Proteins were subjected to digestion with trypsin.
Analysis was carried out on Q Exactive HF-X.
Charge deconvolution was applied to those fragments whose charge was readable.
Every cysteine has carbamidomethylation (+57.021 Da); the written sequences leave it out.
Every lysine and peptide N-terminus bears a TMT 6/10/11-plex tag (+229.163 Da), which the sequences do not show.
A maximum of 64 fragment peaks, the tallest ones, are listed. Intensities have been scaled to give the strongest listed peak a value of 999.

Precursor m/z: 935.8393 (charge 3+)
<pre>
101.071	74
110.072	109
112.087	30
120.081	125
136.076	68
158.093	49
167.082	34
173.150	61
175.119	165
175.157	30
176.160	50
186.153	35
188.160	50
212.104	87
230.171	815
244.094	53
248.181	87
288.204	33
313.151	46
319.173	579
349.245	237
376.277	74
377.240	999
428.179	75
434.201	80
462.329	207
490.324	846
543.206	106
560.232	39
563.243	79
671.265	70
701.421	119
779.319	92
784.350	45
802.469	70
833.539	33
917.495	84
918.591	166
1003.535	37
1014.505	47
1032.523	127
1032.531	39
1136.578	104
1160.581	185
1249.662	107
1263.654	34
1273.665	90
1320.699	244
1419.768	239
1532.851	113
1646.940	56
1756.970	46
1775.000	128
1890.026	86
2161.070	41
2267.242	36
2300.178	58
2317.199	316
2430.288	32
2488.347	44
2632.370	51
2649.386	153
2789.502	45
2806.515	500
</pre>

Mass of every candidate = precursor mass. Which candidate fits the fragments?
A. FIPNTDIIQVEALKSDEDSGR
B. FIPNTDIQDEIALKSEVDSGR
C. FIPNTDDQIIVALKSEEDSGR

C. Number of matched b and y ions: 9 for A, 10 for B and 18 for C.

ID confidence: 0.99
Peaks accounted for:
175.119 → y1
319.173 → y3
434.201 → y4
563.243 → y5
779.319 → y7
1136.578 → y8
1249.662 → y9
1320.699 → y10
1419.768 → y11
1532.851 → y12
377.240 → b1
490.324 → b2
701.421 → b4
802.469 → b5
917.495 → b6
1032.523 → b7
1160.581 → b8
1273.665 → b9
158.093 → y1-NH3
1756.970 → y14-NH3
1014.505 → b7-H2O
349.245 → a1
462.329 → a2
212.104 → int PN
244.094 → int DQ
313.151 → int PNT
428.179 → int PNTD
543.206 → int PNTDD
671.265 → int PNTDDQ
101.071 → immonium Q
112.087 → immonium R-NH3
120.081 → immonium F
230.171 → tag ion